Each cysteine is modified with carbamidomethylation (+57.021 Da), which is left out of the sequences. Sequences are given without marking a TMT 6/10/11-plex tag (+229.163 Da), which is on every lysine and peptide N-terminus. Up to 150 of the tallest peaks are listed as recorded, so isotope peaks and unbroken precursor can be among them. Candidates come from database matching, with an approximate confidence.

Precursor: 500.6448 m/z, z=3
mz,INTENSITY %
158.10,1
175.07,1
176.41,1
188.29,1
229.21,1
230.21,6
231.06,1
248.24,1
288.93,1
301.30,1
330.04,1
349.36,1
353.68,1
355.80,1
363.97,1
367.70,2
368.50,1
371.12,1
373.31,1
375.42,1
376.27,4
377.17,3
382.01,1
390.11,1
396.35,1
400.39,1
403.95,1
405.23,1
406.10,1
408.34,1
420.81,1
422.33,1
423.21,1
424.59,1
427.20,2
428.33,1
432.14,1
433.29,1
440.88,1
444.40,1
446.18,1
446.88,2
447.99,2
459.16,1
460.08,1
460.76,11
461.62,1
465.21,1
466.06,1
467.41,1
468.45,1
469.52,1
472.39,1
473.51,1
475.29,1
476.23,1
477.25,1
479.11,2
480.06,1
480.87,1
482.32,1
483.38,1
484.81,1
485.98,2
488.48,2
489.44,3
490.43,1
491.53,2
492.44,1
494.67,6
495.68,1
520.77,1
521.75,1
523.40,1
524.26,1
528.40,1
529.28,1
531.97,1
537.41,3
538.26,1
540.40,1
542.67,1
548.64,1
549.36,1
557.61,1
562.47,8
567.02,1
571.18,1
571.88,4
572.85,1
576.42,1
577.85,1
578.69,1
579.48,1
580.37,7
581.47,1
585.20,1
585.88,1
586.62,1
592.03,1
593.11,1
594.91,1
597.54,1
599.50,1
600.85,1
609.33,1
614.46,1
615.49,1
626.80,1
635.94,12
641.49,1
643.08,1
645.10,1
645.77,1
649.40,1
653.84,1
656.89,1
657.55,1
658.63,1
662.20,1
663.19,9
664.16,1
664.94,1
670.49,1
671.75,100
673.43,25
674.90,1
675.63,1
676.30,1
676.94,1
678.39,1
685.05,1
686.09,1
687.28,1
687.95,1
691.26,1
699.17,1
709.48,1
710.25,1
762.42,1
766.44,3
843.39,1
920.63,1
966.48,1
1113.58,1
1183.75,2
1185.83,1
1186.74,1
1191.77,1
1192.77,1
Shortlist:
1. FKGEGFK, probability 99%
Calculated mass: 1498.9116 Da
Backbone bonds with an ion: 5 of 6
Protein match: Crossover junction endonuclease MUS81 (PAPYR_3849, A0ABQ8UMU9)
Residues: 85-91
Neutral mass: 1498.913 Da
Stretches of unproven order: G3-E4
Peak identities:
y(1)+	376.27
y(3)+	580.37
y(5)+	766.44
y(6)++	562.47
b(4)++	460.76
b(5)++	489.44
precursor-H2O+++	494.67
y(3)+ M+1	581.47

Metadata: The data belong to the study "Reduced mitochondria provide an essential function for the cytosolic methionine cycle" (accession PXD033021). Sample: Paratrimastix pyriformis. The enzyme used for digestion was trypsin. Setup: Orbitrap Fusion, CID. MS2 resolution: low (0.5 m/z tolerance).